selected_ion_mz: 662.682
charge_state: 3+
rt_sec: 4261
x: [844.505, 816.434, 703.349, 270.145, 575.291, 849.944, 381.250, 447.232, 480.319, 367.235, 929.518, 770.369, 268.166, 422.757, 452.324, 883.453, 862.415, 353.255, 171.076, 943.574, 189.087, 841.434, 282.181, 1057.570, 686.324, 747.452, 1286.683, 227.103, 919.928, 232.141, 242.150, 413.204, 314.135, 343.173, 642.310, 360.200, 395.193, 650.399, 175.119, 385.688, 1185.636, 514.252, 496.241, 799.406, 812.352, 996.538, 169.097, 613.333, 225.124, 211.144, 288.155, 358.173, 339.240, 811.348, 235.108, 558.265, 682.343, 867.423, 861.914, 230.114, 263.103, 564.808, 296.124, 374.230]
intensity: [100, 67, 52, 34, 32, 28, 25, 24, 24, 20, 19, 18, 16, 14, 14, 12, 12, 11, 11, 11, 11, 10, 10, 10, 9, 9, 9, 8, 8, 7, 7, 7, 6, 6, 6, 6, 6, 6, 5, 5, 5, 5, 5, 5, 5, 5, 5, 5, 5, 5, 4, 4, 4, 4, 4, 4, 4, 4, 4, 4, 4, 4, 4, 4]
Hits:
#1 STVPESVTQQILQQSQGR (very high)
Modified residues: none; Chemical formula: C82H140N26O31; Calculated monoisotopic mass: 1985.0178 Da; Intensity explained: 52%; Bond coverage: 14 of 17; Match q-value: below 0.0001; Species: Cricetulus griseus
Peaks accounted for:
| m/z | ion |
|---|---|
| 816.434 | y7 |
| 703.349 | y6 |
| 270.145 | b3-H2O |
| 575.291 | y5 |
| 849.944 | y15^2 |
| 447.232 | y4 |
| 929.518 | y8 |
| 171.076 | b2-H2O |
| 189.087 | b2 |
| 841.434 | y15-NH3^2 |
| 1057.570 | y9 |
| 686.324 | y6-NH3 |
| 1286.683 | y11 |
| 227.103 | internal PE |
| 232.141 | y2 |
| 242.150 | internal QI |
| 413.204 | internal VPES |
| 314.135 | internal PES |
| 343.173 | y3-NH3 |
| 642.310 | internal PESVTQ |
| 360.200 | y3 |
| 175.119 | y1 |
| 1185.636 | y10 |
| 514.252 | b5 |
| 496.241 | b5-H2O |
| 799.406 | y7-NH3 |
| 288.155 | b3 |
| 358.173 | internal TQQ |
| 558.265 | y5-NH3 |
| 682.343 | b7-H2O |
| 230.114 | internal TQ |
| 296.124 | internal PES-H2O |
Probably co-isolated: LPAVVPPPPPALR (2+, m/z 662.41): b2 211.144, b3 282.181, b4 381.250, b5 480.319, y6 650.399, y7 747.452, y8 844.505, y9 943.574

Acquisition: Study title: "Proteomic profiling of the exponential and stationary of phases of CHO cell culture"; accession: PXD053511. Taxon: Cricetulus griseus. Sample details: strain: CHO-K1GS (non-antibody producing); material: cell pellet; medium: CD FortiCHO with 4 mM L-glutamine; treatment: cycloheximide before harvest; dose: 100 µg/ml for 5 min; time: 96 h (exponential phase). The digesting enzyme was trypsin. The fragmentation method was HCD, and the measurements were made on Orbitrap Eclipse.